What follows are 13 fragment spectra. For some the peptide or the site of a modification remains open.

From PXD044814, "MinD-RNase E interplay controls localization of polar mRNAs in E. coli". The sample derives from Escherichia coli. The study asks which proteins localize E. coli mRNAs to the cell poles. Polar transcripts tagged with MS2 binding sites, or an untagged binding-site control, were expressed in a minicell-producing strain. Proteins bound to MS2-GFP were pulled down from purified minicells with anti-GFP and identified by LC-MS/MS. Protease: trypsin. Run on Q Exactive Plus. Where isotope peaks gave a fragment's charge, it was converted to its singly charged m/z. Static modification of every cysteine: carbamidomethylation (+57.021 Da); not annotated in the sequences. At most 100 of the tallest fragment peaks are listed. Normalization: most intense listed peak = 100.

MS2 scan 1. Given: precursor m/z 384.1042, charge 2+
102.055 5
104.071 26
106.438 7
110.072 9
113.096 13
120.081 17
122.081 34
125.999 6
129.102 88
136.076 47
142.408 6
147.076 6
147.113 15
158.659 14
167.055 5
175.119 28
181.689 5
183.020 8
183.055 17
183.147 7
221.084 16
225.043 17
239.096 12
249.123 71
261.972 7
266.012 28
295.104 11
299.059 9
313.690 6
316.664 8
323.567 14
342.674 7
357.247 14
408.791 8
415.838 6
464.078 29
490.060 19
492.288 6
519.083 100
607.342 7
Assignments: none
Suggested sequence: no reliable match

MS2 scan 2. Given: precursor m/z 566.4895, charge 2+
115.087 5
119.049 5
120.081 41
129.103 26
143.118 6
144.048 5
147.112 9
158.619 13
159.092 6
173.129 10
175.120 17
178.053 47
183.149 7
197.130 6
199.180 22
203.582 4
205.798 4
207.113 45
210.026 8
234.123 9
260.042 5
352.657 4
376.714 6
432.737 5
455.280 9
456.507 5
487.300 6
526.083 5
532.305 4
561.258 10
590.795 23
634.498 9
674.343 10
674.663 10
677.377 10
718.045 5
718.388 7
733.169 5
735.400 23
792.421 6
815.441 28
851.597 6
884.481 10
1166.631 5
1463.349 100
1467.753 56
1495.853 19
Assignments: none
Suggested sequence: none found

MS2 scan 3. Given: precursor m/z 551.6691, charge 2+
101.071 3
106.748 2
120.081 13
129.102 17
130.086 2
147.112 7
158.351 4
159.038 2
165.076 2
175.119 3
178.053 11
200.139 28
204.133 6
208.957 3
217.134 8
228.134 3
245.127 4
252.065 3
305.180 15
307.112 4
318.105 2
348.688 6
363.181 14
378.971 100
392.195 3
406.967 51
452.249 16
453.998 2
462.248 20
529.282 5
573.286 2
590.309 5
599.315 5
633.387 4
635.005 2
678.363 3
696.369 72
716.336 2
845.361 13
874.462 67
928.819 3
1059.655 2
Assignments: none
Suggested sequence: no reliable match

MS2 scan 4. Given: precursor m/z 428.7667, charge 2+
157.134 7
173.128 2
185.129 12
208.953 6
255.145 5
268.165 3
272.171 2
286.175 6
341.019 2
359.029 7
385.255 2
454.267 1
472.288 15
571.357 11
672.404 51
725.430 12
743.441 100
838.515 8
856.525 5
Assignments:
* 272.171 = y2+ +PR
* 672.404 = y6+
* 743.441 = y7+ +A
* 185.129 = b2+ +LA
* 255.145 = y2-NH3+
* 725.430 = y7-H2O+
* 157.134 = a2+
* 856.525 = parent+
Suggested sequence: LASVLTPR (confidence 60%) or LASVITPR (confidence 5%)

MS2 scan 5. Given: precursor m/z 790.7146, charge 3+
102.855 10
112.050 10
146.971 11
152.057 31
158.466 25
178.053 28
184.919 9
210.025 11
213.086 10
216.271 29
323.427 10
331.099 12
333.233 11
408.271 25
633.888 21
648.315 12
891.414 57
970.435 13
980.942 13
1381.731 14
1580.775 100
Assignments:
* 648.315 = y6+
* 891.414 = y8+ +WG
* 970.435 = b9+
Suggested sequence: FHEATAQNAPDVVVWGSGTPMR (confidence 60%)

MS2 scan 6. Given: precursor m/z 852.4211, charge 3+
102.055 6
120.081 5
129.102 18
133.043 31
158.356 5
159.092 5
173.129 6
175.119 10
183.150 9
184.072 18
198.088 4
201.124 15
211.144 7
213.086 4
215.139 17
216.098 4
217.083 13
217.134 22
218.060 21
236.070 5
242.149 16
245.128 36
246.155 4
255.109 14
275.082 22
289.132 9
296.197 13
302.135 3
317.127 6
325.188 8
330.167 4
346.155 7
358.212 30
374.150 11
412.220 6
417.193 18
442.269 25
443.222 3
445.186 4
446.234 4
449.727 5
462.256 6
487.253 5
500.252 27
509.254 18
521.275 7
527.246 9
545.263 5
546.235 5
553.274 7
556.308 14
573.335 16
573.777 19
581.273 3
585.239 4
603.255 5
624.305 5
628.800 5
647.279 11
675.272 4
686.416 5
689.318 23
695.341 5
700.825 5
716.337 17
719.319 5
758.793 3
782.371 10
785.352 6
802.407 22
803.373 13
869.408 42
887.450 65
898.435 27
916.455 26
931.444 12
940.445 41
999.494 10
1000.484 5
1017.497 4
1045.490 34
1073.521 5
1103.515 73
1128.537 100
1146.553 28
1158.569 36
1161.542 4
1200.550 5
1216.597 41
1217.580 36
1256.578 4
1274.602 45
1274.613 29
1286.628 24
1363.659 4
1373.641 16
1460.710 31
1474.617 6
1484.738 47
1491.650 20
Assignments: none
Suggested sequence: no reliable match

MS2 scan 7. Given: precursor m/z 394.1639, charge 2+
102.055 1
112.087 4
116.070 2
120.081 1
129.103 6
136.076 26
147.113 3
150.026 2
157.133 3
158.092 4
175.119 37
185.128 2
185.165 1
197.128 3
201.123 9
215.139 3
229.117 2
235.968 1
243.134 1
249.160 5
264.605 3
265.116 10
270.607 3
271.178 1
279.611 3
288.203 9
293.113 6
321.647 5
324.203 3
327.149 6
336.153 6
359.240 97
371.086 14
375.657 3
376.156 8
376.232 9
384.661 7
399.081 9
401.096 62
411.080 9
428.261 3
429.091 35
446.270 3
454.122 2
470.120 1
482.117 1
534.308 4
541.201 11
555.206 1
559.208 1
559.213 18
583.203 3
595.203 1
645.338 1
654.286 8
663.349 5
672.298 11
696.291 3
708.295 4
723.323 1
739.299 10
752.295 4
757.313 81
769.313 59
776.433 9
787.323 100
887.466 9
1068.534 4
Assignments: none
Suggested sequence: unknown

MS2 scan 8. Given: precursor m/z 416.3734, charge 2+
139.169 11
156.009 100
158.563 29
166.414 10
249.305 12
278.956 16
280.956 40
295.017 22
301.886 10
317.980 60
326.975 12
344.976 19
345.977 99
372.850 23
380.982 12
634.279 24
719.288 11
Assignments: none
Suggested sequence: no reliable match

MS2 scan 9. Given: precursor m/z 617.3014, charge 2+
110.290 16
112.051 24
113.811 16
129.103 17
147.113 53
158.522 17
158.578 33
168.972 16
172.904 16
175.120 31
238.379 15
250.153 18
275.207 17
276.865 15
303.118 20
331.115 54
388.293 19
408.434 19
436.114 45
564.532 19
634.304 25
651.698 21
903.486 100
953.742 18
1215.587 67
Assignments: none
Suggested sequence: none found

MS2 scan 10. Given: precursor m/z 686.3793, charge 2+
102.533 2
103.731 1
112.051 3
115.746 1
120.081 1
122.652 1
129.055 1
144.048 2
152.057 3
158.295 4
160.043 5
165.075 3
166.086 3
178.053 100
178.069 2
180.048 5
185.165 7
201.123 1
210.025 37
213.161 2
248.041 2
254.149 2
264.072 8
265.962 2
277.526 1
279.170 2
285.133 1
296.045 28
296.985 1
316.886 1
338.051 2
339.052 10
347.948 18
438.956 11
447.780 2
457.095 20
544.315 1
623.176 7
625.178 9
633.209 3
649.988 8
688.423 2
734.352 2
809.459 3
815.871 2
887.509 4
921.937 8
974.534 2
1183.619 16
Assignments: none
Suggested sequence: no peptide assigned

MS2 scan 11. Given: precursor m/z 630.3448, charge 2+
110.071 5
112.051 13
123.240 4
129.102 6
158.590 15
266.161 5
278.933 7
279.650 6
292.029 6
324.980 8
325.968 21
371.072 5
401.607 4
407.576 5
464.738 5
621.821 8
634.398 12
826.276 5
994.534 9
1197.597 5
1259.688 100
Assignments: none
Suggested sequence: unknown

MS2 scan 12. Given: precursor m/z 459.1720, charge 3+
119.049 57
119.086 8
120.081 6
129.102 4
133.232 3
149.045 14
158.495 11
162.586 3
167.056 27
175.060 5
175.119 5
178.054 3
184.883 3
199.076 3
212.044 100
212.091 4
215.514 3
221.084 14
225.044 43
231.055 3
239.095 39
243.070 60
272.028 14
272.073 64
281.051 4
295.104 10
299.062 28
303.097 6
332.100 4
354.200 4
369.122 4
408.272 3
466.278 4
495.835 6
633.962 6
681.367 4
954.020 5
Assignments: none
Suggested sequence: no reliable match

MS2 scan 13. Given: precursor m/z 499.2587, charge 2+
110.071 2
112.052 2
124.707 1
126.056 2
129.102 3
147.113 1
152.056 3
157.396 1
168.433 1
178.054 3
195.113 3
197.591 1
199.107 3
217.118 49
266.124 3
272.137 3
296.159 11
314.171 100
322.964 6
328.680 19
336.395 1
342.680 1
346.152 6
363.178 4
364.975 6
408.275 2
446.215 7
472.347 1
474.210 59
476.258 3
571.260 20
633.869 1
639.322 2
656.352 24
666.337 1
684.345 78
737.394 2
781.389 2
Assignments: none
Suggested sequence: none found